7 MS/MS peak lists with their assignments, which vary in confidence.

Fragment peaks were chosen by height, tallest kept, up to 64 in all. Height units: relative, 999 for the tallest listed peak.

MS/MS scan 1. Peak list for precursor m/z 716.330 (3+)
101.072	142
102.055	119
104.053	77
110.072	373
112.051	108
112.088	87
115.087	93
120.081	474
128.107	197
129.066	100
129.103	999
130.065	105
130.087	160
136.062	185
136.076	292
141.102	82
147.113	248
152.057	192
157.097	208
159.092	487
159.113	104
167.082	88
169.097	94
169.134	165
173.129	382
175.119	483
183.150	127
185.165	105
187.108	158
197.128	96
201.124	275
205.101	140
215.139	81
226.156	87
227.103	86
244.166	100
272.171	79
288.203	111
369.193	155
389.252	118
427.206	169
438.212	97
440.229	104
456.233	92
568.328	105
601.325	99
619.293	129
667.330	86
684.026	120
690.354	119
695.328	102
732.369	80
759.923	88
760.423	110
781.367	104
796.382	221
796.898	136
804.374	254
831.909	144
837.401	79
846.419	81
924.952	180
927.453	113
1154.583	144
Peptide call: VTWAPRDS[+79.9663]PGPVNAYSHGR (0.99)
Fragment assignments:
  110.072 immonium H
  112.088 immonium R-NH3
  136.076 immonium Y
  159.092 immonium W
  173.129 a2
  175.119 y1
  201.124 b2
  369.193 y3
  440.229 b4-H2O
  456.233 y4
  619.293 y5
  796.382 y15-H3PO4++
  804.374 y7
  831.909 y16-H3PO4++
  924.952 y17-H3PO4++
  1154.583 y11

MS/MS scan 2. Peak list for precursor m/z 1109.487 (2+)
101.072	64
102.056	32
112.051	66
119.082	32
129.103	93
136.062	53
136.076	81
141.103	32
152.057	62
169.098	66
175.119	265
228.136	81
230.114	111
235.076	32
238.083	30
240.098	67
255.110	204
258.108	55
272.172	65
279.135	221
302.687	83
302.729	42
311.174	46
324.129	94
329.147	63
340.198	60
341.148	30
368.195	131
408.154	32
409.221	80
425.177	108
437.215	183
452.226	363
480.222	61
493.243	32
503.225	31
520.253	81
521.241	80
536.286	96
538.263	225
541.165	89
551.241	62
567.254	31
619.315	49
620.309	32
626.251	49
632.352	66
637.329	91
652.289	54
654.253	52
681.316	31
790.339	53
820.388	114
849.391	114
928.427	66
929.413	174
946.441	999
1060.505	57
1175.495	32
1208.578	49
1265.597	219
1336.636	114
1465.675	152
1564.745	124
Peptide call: TSS[+79.9663]ANIVEAGVYPPANDNYR (0.45); TS[+79.9663]SANIVEAGVYPPANDNYR (0.30); T[+79.9663]SSANIVEAGVYPPANDNYR (0.15)
Fragment assignments for the leading candidate:
  102.056 immonium E
  136.076 immonium Y
  141.103 int PA-CO
  169.098 int PA
  175.119 y1
  228.136 int NI
  258.108 b3-H3PO4
  329.147 b4-H3PO4
  452.226 y3
  541.165 b5
  567.254 y4
  654.253 b6
  849.391 y7
  928.427 y8-H2O
  929.413 y8-NH3
  946.441 y8
  1060.505 precursor-H3PO4++
  1208.578 y10
  1265.597 y11
  1336.636 y12
  1465.675 y13
  1564.745 y14

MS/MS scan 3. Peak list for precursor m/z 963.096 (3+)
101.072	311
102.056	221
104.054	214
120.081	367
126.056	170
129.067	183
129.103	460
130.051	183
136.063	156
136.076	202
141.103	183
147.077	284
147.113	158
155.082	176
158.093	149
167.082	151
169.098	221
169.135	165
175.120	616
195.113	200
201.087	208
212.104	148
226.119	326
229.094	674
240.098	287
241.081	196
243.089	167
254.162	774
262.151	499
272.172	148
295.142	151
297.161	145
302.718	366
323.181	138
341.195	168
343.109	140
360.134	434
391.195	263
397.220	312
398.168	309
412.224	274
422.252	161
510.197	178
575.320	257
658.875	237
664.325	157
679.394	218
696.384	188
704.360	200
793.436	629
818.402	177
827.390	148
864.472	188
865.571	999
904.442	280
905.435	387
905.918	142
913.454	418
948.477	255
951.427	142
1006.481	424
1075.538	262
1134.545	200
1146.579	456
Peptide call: KNS[+79.9663]DLEALSEQAEEQQTSNEALESR at M+1 (0.90)
Fragment assignments:
  101.072 immonium Q
  102.056 immonium E
  158.093 y1-NH3
  175.120 y1
  226.119 b2-NH3
  262.151 y2
  391.195 y3
  575.320 y5
  704.360 y6
  818.402 y7
  905.435 y8
  951.427 b8
  1006.481 y9
  1134.545 y10

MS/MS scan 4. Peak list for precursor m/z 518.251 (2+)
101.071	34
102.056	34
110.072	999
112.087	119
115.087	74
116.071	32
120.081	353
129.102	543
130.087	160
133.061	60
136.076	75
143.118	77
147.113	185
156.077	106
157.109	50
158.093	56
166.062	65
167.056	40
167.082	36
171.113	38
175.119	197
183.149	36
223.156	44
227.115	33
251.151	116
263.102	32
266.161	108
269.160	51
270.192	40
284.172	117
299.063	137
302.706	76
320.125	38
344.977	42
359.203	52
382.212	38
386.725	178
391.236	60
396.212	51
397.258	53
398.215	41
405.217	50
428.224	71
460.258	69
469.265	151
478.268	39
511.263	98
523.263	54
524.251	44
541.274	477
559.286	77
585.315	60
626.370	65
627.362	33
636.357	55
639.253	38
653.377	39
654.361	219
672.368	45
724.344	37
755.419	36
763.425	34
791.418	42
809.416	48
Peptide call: RIS[+79.9663]SDIHK (0.50); RISS[+79.9663]DIHK (0.45)
Fragment assignments for the leading candidate:
  110.072 immonium H
  112.087 immonium R-NH3
  129.102 y1-H2O
  130.087 y1-NH3
  147.113 y1
  266.161 y2-H2O
  270.192 b2
  284.172 y2
  320.125 b5++
  396.212 b7-H3PO4++
  397.258 y3
  469.265 precursor-H3PO4++
  541.274 b5-H3PO4
  639.253 b5
  654.361 b6-H3PO4
  791.418 b7-H3PO4

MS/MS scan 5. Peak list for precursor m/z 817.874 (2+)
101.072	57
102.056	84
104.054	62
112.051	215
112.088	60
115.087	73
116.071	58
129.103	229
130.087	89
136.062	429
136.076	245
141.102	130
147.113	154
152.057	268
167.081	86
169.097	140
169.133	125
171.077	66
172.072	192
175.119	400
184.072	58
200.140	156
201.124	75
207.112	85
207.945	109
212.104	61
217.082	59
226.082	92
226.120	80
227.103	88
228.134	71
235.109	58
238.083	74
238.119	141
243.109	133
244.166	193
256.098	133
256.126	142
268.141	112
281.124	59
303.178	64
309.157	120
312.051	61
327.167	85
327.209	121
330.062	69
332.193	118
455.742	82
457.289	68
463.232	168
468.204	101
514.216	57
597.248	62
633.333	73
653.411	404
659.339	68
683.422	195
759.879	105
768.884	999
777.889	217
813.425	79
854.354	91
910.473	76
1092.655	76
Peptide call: [-17.0265]-QRMS[+79.9663]EEQPLQVAR (0.90)
Fragment assignments:
  101.072 immonium Q
  102.056 immonium E
  104.054 immonium M
  112.088 immonium R-NH3
  175.119 y1
  268.141 b2
  468.204 b4-H3PO4
  597.248 b5-H3PO4
  683.422 y6
  768.884 precursor-H3PO4++
  854.354 b7-H3PO4

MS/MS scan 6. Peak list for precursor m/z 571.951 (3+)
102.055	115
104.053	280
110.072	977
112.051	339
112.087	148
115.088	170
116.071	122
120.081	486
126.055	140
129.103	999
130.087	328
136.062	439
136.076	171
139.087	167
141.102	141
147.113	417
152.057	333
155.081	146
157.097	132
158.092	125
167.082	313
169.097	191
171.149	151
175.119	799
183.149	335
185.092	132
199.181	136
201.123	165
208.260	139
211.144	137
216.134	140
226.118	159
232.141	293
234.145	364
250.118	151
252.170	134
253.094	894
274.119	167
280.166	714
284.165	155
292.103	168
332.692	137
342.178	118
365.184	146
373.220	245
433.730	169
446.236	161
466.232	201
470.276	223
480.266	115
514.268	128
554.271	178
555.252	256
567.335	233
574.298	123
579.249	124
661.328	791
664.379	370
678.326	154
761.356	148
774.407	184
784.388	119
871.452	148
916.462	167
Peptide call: KPVGT[+79.9663]PSTAMPPPPTR (0.45); KPVGTPST[+79.9663]AMPPPPTR (0.25); KPVGTPS[+79.9663]TAMPPPPTR (0.20)
Fragment assignments for the leading candidate:
  104.053 immonium M
  112.087 immonium R-NH3
  158.092 y1-NH3
  175.119 y1
  284.165 y5++
  332.692 y6++
  373.220 y3
  433.730 y8++
  470.276 y4
  567.335 y5
  664.379 y6
  761.356 b15-H2O++

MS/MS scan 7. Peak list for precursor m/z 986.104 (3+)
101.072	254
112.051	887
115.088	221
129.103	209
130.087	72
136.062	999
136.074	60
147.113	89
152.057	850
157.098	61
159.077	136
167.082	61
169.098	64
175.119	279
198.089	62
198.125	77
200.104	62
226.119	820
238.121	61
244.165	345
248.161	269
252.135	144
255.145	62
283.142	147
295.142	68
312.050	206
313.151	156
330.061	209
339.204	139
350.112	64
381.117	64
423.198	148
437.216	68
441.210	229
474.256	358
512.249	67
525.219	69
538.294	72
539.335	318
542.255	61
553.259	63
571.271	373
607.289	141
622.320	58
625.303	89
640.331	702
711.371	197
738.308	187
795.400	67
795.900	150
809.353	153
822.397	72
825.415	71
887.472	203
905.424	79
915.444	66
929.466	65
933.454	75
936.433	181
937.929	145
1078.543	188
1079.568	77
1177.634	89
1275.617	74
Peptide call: TGGPQTTS[+79.9663]PAAQSTASASPQIQAPS[+79.9663]PETK (0.40); TGGPQTTSPAAQSTASAS[+79.9663]PQIQAPS[+79.9663]PETK (0.35); TGGPQTTSPAAQSTAS[+79.9663]ASPQIQAPS[+79.9663]PETK (0.05)
Fragment assignments for the leading candidate:
  101.072 immonium Q
  129.103 y1-H2O
  130.087 y1-NH3
  147.113 y1
  159.077 b2
  198.089 b3-H2O
  248.161 y2
  283.142 int GPQ
  295.142 b4-H2O
  313.151 b4
  339.204 int PQI
  423.198 b5-H2O
  441.210 b5
  474.256 y4
  542.255 b6
  640.331 y6-H3PO4
  711.371 y7-H3PO4
  738.308 y6
  809.353 y7

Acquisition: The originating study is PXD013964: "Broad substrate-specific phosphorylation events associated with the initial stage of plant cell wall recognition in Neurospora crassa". Sample from Neurospora crassa. The digesting enzyme was trypsin. Which instrument? Q Exactive.